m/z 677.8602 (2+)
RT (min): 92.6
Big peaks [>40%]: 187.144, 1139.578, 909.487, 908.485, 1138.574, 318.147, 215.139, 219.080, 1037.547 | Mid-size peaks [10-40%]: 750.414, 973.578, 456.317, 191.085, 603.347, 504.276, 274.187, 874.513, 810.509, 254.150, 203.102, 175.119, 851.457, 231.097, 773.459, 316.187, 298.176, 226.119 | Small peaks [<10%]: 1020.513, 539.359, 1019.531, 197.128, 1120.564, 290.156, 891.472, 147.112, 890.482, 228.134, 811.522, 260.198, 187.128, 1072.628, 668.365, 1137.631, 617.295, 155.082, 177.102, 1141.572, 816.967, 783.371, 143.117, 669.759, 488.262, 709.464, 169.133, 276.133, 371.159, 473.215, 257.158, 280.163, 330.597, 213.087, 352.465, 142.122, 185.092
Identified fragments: {"318.147": "b3+", "219.080": "b2+", "456.317": "y4+", "191.085": "a2+", "603.347": "y5+", "874.513": "y8+", "810.509": "y8-CH4SO+", "254.150": "b3-CH4SO+", "773.459": "y7+", "539.359": "y5-CH4SO+", "290.156": "a3+", "147.112": "y1+", "260.198": "y2+", "155.082": "b2-CH4SO+", "709.464": "y7-CH4SO+"}
Proposed sequence: M[Oxidation]AVYTGIM[Oxidation]PVLK
Probability: 99%
Monoisotopic mass: 1353.7036 Da; Cleavages seen: 8 of 11; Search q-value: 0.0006

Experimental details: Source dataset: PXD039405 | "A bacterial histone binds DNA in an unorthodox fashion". The sample: organism: Bdellovibrio bacteriovorus; material: cells; extract: whole cell extract; method: Q Exactive, HCD, 120 min gradient. Protease used: trypsin. Fragmentation: HCD.